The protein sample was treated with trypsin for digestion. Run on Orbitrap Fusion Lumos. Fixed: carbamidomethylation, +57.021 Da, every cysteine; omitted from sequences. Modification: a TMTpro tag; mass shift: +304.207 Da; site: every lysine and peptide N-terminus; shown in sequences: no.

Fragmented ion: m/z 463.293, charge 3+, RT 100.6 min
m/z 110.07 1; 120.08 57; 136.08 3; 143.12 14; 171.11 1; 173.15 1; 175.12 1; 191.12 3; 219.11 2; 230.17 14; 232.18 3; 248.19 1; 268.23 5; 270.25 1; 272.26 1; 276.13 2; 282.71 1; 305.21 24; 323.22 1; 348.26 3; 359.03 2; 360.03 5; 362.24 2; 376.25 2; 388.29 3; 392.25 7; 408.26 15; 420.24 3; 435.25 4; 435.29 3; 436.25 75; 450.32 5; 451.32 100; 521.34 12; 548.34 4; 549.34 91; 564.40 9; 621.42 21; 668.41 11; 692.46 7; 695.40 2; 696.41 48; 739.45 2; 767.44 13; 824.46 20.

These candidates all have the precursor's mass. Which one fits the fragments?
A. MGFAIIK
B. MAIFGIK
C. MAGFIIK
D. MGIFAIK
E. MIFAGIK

Answer: E, MIFAGIK.

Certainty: secure
Fragment matches: 451.32 is y1, 549.34 is b2, 436.25 is b1, 120.08 is immonium F, 696.41 is b3, 305.21 is whole tag, 621.42 is y3, 824.46 is b5, 408.26 is a1, 143.12 is int. GI-28, 767.44 is b4, 521.34 is a2, 668.41 is a3, 564.40 is y2, 692.46 is y4, 191.12 is int. FA-28, 219.11 is int. FA, 739.45 is a4, 276.13 is int. FAG, 282.71 is y2^2, 171.11 is int. GI